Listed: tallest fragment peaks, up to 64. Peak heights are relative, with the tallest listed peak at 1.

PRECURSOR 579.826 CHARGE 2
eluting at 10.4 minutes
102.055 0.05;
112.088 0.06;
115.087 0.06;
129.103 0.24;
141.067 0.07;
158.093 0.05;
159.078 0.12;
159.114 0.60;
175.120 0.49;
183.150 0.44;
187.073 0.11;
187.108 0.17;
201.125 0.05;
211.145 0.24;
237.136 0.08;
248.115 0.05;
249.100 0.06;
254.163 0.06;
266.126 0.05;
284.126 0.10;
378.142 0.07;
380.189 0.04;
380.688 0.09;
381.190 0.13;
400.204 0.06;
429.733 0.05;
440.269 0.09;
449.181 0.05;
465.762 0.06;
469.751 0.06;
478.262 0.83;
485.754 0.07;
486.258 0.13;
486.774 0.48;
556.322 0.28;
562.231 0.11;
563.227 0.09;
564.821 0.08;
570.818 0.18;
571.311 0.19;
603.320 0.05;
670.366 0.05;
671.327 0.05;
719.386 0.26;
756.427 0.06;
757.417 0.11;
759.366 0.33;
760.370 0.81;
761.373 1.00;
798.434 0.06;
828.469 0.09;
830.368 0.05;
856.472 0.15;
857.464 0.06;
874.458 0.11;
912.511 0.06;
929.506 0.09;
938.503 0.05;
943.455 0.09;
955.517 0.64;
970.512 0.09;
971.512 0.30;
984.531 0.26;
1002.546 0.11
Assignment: SVPRYPGVQR, 0.99
Molecular formula: C51H83N17O14 | Calculated mass: 1157.6305 Da | Explained intensity: 43% | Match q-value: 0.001 | From protein: Phenylalanine--tRNA ligase beta subunit (pheT, A0A8S0WEA0) | Species: Acididesulfobacillus acetoxydans | Residues the ladder does not order: S1-V2, P3-R4, P6-V8
Annotation: imm(R-NH3) 112.088, y1-NH3 158.093, a2 159.114, y1 175.120, b2 187.108, PR internal 254.163, y7-NH3++ 429.733, y8-NH3++ 478.262, y8++ 486.774, y5 556.322, prec-H2O++ 570.818, prec-NH3++ 571.311, PRYPGV internal 670.366, y6 719.386, b8 856.472, y8-NH3 955.517, b9 984.531

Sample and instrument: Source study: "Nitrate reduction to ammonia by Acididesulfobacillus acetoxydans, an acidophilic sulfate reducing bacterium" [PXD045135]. The sample material stems from Acididesulfobacillus acetoxydans. The sample: strain: DSM 29876; material: cells; medium: anoxic basal medium with glycerol and yeast extract; time: mid-exponential phase; treatment: sulfate as electron acceptor (20 mM sulfate). The peptides result from digestion with trypsin. Acquired on Orbitrap Exploris 480 with HCD.